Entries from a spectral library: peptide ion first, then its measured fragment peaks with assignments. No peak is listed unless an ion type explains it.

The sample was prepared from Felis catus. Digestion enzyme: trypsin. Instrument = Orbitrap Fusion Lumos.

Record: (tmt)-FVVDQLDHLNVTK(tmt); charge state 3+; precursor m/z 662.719
101.071: 11 (imm Q),
110.071: 72 (imm H),
120.080: 18 (imm F),
230.169: 96 (tag ion),
242.149: 12 (internal QL),
376.275: 100 (y1),
377.238: 23 (b1),
470.791: 9 (y6++),
476.307: 22 (b2),
477.323: 44 (y2),
575.374: 21 (b3),
576.390: 30 (y3),
592.318: 62 (b8++),
648.859: 14 (b9++),
656.715: 15 (prec-H2O+++),
690.431: 69 (y4),
705.883: 18 (b10++),
803.515: 38 (y5),
818.458: 35 (b5),
931.540: 15 (b6),
1046.569: 98 (b7)
Reliability: 99%

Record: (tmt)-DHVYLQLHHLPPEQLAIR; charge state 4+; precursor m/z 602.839
110.071: 80 (imm H),
136.075: 31 (imm Y),
175.119: 32 (y1),
230.170: 47 (tag ion),
345.197: 24 (b1),
372.697: 24 (b4++),
413.743: 25 (y7++),
462.270: 56 (y8++),
482.256: 50 (b2),
493.270: 23 (b6++),
549.813: 24 (b7++),
581.326: 20 (b3),
618.341: 22 (b8++),
686.870: 26 (b9++),
729.419: 23 (y6),
743.412: 20 (b10++),
826.478: 60 (y7),
923.533: 100 (y8),
985.540: 33 (b6),
1098.610: 37 (b7)
Reliability: 99%